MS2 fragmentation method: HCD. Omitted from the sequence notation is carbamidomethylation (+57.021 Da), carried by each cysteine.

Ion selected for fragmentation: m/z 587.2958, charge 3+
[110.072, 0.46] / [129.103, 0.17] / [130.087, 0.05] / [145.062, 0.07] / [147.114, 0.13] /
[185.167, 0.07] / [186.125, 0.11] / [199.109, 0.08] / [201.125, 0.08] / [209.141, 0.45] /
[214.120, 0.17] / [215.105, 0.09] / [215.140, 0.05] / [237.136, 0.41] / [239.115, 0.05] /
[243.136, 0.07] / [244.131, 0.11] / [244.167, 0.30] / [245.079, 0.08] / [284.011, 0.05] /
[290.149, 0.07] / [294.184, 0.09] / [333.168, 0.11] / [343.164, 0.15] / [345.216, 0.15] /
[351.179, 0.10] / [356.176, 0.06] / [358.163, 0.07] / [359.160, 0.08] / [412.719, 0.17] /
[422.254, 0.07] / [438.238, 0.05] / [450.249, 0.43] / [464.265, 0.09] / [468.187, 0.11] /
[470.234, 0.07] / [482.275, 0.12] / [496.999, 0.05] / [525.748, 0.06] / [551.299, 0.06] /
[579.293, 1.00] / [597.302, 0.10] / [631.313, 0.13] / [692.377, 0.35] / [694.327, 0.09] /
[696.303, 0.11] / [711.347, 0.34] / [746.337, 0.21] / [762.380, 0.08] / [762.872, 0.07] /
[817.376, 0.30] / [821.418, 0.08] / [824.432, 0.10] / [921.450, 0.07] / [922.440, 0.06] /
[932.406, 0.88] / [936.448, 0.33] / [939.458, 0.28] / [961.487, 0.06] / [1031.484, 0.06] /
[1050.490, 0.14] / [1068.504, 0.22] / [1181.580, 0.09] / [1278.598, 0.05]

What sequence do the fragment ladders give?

Precursor at m/z 587.2958 and 3+, hence neutral mass 1758.866 Da.

The y ladder begins at 19.018 (water plus a proton) and is read from the C-terminus:
y1 147.114: +128.096 = K
y2 244.167: +97.053 = P
y3 345.216: +101.049 = T
y4 482.275: +137.059 = H
y5 597.302: +115.027 = D
y6 711.347: +114.045 = N
y7 824.432: +113.085 = L/I
y8 939.458: +115.026 = D
y9 1068.504: +129.046 = E
y10 1181.580: +113.076 = L/I
Remainder from the last y ion to MH+: 578.29 = a gap (residues unknown)

Start at 1.007 (a proton) and follow the b series from the N-terminus:
b2 237.136: +236.129 = tentatively H + V, order unknown
b3 351.179: +114.043 = N
b4 450.249: +99.070 = V
b5 579.293: +129.044 = E
b6 692.377: +113.084 = L/I
b7 821.418: +129.041 = E
b8 936.448: +115.030 = D
b? 1278.598: +342.150 = a gap (residues unknown)

Result: <236.129>NVELEDLNDHTPK, incomplete where a mass is shown. Read L as L or I.

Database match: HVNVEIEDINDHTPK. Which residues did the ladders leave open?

- HV: calculated 236.127, observed 236.129
The peptide's calculated mass is 1758.854 Da.

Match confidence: 0.99
Annotation:
- 110.07: Imm-H
- 129.10: y1-H2O
- 130.09: y1-NH3
- 147.11: y1
- 186.13: int. VN-CO
- 199.11: int. TP
- 209.14: a2
- 214.12: int. VN
- 215.14: int. EI-CO
- 237.14: b2
- 239.12: int. HT
- 243.14: int. EI
- 244.17: y2
- 245.08: int. ED
- 290.15: b5++
- 333.17: b3-H2O
- 343.16: int. NVE
- 345.22: y3
- 351.18: b3
- 356.18: y6++
- 358.16: int. IED
- 412.72: y7++
- 422.25: a4
- 450.25: b4
- 464.27: y4-H2O
- 468.19: int. NDHT
- 470.23: y8++
- 482.28: y4
- 525.75: y9-H2O++
- 551.30: a5
- 579.29: b5
- 597.30: y5
- 692.38: b6
- 711.35: y6
- 762.38: y13++
- 821.42: b7
- 824.43: y7
- 921.45: y8-H2O
- 922.44: y8-NH3
- 936.45: b8
- 939.46: y8
- 1050.49: y9-H2O
- 1068.50: y9
- 1181.58: y10
- 1278.60: b11
Looks chimeric with: SGVDADSSYFK, 2+, precursor 588.27. Ions: b2 145.06, b3 244.13, y2 294.18, b4 359.16, y5 631.31, y6 746.34, y7 817.38, y8 932.41